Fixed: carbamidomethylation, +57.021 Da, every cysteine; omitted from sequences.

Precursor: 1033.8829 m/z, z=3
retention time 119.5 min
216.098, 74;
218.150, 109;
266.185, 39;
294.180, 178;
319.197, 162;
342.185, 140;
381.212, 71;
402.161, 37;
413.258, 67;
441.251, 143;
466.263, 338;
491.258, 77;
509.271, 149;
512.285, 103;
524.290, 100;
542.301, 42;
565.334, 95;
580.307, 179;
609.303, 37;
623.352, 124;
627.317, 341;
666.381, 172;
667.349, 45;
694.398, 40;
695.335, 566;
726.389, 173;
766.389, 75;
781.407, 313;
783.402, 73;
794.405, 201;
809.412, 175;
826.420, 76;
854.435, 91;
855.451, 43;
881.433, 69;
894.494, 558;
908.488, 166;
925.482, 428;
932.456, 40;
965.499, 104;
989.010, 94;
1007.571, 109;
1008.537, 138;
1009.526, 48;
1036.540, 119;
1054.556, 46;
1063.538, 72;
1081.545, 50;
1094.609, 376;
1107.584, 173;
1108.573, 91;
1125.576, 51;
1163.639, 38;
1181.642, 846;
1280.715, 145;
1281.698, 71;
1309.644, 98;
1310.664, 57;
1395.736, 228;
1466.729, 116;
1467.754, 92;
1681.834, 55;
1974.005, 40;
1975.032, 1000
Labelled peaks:
int. SQ 216.098
y2 218.150
int. PPV 294.180
y3 319.197
int. PIM 342.185
int. PPVS 381.212
int. SQAD 402.161
int. VPIM 441.251
y4 466.263
int. PPVSQ 509.271
b5-H2O 524.290
b5 542.301
y5 565.334
int. PPVSQA 580.307
b6-H2O 623.352
int. PIMVAD 627.317
y6 666.381
b7-H2O 694.398
y7 781.407
b8-H2O 809.412
y8 894.494
b9-H2O 908.488
b10-H2O 965.499
y9 1007.571
b11-H2O 1036.540
b11 1054.556
y10 1094.609
b12-H2O 1107.584
y11-H2O 1163.639
y11 1181.642
y12 1280.715
y13 1395.736
y19 1975.032
Shortlist:
1) TVPIMVADVGAAPPVSQADVSSILDTVFTAK, probability 99%
Calculated monoisotopic mass: 3098.6210 Da; Precursor error: +1.9 ppm; Explained intensity: 68%; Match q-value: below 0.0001; Protein match: ABC transporter domain-containing protein (SMACR_09589, A0A8S8ZD37); Precursor neutral mass: 3098.627 Da; Stretches of unproven order: T1-M5, V6-A11, P13-A18, A30-K31

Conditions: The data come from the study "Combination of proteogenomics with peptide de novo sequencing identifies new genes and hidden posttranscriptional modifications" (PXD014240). The sample comes from Sordaria macrospora. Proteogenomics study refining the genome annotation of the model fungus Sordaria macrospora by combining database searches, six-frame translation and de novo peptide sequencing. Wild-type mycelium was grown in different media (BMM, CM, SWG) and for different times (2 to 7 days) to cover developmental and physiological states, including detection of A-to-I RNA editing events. The sample: strain: R19027 (wild type); genotype: wild type; genome: PRJNA391581; material: mycelium; time: 7 days; medium: BMM liquid medium; method: trypsin digestion, pH 8. Protein digestion was performed with trypsin.